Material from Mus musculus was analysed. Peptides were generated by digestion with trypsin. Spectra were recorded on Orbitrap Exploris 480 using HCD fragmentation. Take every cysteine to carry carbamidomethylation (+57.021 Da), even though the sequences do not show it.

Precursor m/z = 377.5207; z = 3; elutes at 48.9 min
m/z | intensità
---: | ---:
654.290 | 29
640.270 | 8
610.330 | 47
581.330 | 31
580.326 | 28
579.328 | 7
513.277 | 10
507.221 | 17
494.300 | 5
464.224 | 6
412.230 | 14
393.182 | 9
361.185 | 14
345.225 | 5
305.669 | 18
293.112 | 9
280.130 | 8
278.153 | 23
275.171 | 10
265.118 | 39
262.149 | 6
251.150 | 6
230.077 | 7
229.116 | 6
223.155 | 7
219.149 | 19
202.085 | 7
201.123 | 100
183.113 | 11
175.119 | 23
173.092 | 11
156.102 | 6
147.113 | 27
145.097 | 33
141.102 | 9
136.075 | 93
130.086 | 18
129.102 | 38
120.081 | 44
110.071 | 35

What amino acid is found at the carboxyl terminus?
Lysine, symbol K.

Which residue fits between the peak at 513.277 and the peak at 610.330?
It works out to 97.053, which fits proline (P) (residue mass 97.053).

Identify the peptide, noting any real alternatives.
DLYEPTHGAK - 0.99

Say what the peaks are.
110.071: immonium H
129.102: y1-H2O
130.086: y1-NH3
136.075: immonium Y
147.113: y1
201.123: a2
229.116: b2
265.118: int YE-CO
275.171: y3
293.112: int YE
305.669: y6++
361.185: y7-H2O++
412.230: y4
464.224: int PTHGA
513.277: y5
610.330: y6

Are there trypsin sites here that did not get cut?
Count: 0.

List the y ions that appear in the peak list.
y1, y3, y4, y5 and y6.

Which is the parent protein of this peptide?
Bifunctional 3'-phosphoadenosine 5'-phosphosulfate synthase 1 (Papss1, Q60967), residues 535 to 544.